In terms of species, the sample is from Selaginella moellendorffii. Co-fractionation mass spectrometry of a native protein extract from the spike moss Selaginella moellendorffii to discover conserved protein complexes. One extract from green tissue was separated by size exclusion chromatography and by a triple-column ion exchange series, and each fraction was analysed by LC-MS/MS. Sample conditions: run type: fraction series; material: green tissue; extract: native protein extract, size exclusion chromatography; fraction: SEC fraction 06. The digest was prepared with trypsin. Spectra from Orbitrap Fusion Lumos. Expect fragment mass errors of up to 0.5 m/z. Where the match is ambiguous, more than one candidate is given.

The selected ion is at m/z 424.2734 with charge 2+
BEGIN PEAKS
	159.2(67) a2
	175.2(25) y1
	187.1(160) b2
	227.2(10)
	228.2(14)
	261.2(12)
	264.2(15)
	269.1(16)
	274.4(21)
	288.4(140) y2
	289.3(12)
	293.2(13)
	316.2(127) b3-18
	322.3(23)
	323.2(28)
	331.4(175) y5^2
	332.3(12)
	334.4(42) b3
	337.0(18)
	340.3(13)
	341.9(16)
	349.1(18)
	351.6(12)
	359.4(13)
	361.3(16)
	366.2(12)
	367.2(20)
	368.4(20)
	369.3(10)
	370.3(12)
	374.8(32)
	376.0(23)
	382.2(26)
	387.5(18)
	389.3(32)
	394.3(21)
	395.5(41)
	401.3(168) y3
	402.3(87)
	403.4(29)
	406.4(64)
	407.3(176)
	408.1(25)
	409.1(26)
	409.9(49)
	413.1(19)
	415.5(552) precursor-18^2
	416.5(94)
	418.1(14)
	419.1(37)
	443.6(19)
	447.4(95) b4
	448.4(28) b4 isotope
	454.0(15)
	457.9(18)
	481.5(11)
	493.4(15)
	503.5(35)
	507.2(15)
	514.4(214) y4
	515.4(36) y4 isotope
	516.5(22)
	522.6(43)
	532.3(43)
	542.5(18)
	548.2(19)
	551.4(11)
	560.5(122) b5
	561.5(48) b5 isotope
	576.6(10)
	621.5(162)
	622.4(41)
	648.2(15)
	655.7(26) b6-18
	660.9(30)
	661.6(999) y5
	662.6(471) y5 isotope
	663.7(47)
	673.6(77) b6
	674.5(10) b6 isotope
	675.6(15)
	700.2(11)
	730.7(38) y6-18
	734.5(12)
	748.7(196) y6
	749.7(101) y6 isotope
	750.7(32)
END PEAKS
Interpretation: VSFLLLR (prob. 99%)
Monoisotopic mass: 846.5327 Da | Matched intensity: 68% | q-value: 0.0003 | Species: Selaginella moellendorffii | Measured neutral mass: 846.532 Da | Residues whose order the peaks leave open: none